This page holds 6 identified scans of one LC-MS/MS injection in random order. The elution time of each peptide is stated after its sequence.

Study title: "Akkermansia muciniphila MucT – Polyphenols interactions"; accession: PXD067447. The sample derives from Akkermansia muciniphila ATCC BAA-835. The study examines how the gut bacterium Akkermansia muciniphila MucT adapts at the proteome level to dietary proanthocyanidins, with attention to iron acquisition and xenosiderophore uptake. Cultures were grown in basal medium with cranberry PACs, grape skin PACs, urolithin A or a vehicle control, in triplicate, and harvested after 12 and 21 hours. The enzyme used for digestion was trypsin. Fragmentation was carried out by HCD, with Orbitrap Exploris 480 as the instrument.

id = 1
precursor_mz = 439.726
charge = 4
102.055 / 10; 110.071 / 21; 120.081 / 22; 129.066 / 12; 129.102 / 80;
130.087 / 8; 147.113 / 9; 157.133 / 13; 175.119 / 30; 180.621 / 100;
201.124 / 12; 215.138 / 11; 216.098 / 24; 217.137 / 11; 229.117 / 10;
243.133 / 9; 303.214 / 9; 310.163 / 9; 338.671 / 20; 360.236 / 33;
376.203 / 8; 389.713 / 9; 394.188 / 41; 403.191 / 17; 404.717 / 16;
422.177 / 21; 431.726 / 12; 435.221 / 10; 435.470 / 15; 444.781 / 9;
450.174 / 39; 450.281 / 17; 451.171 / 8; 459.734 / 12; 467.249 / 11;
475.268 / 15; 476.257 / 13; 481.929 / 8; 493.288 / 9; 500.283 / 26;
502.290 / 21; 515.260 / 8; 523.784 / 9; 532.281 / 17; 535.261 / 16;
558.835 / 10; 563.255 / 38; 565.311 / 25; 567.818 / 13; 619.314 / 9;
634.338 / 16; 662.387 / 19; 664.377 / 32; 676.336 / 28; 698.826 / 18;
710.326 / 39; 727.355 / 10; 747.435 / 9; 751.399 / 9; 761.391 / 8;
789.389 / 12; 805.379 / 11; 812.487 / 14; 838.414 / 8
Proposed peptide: [Gln->pyro-Glu]-QSNHLFKLEGSGDGKR
Reliability: almost certain
What each peak is: y3++ (180.621); y8-H2O++ (394.188); b6 (710.326); b4 (450.174); b5 (563.255); y3 (360.236); y1 (175.119); y7 (676.336); imm. F (120.081); imm. H (110.071); a4 (422.177); y7++ (338.671); b13++ (698.826); y5 (532.281); y8++ (403.191); a5 (535.261); parent-NH3++++ (435.470); y4 (475.268); b8++ (476.257); y9++ (459.734); int(LE-CO) (215.138); y8 (805.379); b8-H2O++ (467.249); imm. E (102.055); parent-H2O++++ (435.221); y10++ (523.784); y6 (619.314); y2 (303.214); int(LE) (243.133); y6++ (310.163); b7 (838.414); y13+++ (481.929); y5-NH3 (515.260)
RT: 18.5 min

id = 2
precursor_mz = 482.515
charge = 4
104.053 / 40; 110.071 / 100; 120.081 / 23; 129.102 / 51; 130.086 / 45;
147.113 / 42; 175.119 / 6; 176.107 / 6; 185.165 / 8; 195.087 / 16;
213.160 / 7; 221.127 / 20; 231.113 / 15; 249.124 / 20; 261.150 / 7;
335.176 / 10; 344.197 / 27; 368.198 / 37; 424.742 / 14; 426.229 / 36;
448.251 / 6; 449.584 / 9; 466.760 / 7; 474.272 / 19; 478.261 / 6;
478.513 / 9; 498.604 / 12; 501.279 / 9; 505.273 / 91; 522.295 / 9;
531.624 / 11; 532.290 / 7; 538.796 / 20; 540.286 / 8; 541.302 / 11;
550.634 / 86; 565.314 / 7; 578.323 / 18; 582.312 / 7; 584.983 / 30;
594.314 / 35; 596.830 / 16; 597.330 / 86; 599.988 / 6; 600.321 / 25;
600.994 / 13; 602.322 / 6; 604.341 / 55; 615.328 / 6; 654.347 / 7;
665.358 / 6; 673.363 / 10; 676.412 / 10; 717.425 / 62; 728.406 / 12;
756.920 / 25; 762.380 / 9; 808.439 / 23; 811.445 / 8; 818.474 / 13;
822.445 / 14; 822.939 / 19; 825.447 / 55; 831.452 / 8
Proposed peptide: HGIGRVDIVENRFVGMK
Reliability: almost certain
What each peak is: imm. H (110.071); b15+++ (550.634); y16+++ (597.330); b15++ (825.447); y1-H2O (129.102); y1-NH3 (130.086); y1 (147.113); imm. M (104.053); b7++ (368.198); y7++ (426.229); b16+++ (594.314); imm. F (120.081); b10++ (538.796); b9++ (474.272); y15+++ (578.323); b2 (195.087); y10++ (596.830); b8++ (424.742); b13+++ (498.604); b14+++ (531.624); y3 (335.176); parent-NH3++++ isotope (478.513); b12+++ (449.584); int(IV-CO) (185.165); y9++ (540.286); b8-NH3 (831.452); y11++ (654.347); b5++ (261.150); int(IV) (213.160); parent-NH3++++ (478.261); b12-NH3++ (665.358); y16++++ (448.251)
RT: 24.1 min

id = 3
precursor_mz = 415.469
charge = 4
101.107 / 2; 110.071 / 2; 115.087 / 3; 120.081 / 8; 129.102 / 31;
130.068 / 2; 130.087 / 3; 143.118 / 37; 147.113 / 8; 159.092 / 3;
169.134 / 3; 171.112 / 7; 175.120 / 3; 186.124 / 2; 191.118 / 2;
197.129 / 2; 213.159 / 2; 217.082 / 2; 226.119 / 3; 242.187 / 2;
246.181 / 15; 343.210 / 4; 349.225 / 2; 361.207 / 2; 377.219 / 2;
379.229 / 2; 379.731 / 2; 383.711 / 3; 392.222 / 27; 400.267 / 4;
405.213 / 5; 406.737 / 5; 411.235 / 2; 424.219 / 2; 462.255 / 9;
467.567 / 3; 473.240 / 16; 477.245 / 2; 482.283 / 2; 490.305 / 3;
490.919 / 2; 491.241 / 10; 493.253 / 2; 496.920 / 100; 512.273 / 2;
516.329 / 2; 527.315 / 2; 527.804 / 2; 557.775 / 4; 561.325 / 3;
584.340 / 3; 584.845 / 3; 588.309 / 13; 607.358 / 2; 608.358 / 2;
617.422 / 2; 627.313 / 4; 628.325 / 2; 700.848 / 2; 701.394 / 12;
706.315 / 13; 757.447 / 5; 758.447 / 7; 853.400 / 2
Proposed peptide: GLAFRESDFHRPAR
Reliability: almost certain
What each peak is: y12+++ (496.920); a2 (143.118); y6++ (392.222); y11+++ (473.240); imm. F (120.081); b2 (171.112); y9++ (557.775); y10-NH3++ (627.313); y3 (343.210); y1 (175.120); y6-NH3++ (383.711); y11-NH3++ (700.848); y4-NH3 (482.283); b5-H2O (527.315); imm. H (110.071); y10+++ (424.219); int(ES) (217.082); y8++ (493.253)
Likely co-fragmented peptide: IKFTPQGKPVVTDVK, charge 4, m/z 415.00; its peaks: y1 (147.113); b2 (242.187); y2 (246.181); y3 (361.207); y4 (462.255); b4 (490.305); y5 (561.325); y7 (757.447)
RT: 17.9 min

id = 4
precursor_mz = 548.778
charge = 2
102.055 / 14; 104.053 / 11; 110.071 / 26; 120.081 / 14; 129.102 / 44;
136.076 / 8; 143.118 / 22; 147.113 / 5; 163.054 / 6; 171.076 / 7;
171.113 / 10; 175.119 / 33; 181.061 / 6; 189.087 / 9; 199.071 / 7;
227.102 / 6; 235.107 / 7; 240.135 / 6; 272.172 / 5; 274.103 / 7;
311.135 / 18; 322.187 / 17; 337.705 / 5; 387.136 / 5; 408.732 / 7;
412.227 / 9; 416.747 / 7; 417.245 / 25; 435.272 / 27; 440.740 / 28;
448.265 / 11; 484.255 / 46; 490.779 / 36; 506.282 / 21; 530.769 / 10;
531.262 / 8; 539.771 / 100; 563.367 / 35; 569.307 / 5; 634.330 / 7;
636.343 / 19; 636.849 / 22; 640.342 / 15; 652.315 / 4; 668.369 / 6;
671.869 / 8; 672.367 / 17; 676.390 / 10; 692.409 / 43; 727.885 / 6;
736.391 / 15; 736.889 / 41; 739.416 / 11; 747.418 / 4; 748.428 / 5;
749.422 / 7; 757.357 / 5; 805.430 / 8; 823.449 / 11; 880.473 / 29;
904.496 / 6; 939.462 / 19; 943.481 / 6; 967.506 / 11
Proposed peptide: ESGMEKLFR
Reliability: almost certain
What each peak is: parent-H2O++ (539.771); y8++ (484.255); y5 (692.409); y4 (563.367); y1 (175.119); y7 (880.473); y7++ (440.740); y3 (435.272); y2 (322.187); a1 (102.055); imm. F (120.081); y6 (823.449); y8 (967.506); imm. M (104.053); a2 (189.087); y6++ (412.227); b3 (274.103); b2-H2O (199.071); b7-H2O (757.357); b4-H2O (387.136); y5-H2O++ (337.705)
RT: 23.7 min

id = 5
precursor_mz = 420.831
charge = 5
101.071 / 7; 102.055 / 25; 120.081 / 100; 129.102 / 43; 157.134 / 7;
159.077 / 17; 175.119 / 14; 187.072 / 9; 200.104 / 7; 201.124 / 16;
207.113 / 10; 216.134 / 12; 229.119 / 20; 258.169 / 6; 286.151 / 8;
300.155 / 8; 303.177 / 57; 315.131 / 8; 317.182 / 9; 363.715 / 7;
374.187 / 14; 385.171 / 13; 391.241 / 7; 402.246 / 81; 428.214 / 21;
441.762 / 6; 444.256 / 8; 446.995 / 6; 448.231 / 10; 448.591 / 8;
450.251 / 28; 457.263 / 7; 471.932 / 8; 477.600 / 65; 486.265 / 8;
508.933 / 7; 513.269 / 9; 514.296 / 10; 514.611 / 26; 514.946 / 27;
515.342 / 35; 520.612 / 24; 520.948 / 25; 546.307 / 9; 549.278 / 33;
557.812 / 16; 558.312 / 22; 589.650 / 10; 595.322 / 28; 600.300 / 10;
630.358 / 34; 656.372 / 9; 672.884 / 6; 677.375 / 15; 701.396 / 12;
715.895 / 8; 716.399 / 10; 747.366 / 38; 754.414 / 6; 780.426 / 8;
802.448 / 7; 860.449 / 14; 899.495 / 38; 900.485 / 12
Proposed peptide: IDAQLESGDRKPIKTWSR
Reliability: almost certain
What each peak is: y12+++ (477.600); y4 (549.278); y13+++ isotope (520.948); imm. E (102.055); y13+++ (520.612); y14+++ (558.312); b4 (428.214); b2 (229.119); a2 (201.124); y5 (677.375); y1 (175.119); y12++ isotope (716.399); y3 (448.231); y13++ (780.426); int(DAQ) (315.131); y7++ (444.256); b3 (300.155); y12++ (715.895); y11+++ (448.591); imm. Q (101.071); y9+++ (391.241)
Likely co-fragmented peptide: FSKPTADLVQR, charge 3, m/z 421.24; its peaks: y2 (303.177); y3 (402.246); y5 (630.358); y6 (701.396); b7 (747.366); y7 (802.448); b8 (860.449); y8 (899.495)
RT: 16.6 min

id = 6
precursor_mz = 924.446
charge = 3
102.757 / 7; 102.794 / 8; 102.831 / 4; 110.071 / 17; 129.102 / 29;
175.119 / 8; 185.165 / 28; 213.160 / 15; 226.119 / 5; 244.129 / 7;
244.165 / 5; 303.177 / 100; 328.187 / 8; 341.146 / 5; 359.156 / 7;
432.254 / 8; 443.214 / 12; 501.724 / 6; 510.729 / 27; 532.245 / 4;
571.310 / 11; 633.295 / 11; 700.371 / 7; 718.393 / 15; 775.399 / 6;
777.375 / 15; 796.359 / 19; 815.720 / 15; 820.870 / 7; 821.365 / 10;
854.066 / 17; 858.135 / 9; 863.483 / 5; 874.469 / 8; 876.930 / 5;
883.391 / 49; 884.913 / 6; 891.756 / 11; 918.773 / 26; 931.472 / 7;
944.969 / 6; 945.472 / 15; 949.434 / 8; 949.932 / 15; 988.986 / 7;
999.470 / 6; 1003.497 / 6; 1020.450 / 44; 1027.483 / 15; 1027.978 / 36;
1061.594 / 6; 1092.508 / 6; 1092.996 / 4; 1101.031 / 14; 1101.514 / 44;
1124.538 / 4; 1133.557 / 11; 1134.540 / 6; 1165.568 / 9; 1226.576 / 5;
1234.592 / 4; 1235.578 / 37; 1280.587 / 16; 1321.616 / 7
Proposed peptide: VLDDKFGVEKGMMSTIHSYTNDQR
Reliability: almost certain
What each peak is: y2 (303.177); y7 (883.391); y8 (1020.450); y18++ isotope (1027.978); a2 (185.165); y8++ (510.729); parent-NH3+++ (918.773); y6 (796.359); imm. H (110.071); b2 (213.160); y18++ (1027.483); y16++ isotope (949.932); b4 (443.214); y5 (633.295); b5 (571.310); b8 (874.469); y1 (175.119); b3 (328.187); y16++ (949.434); b6-H2O (700.371); int(DK) (244.129); int(DDK) (359.156); y11 (1321.616); y15++ (884.913); b17++ (944.969); b7 (775.399); y8-H2O++ (501.724); y4 (532.245); y10 (1234.592)
RT: 30.6 min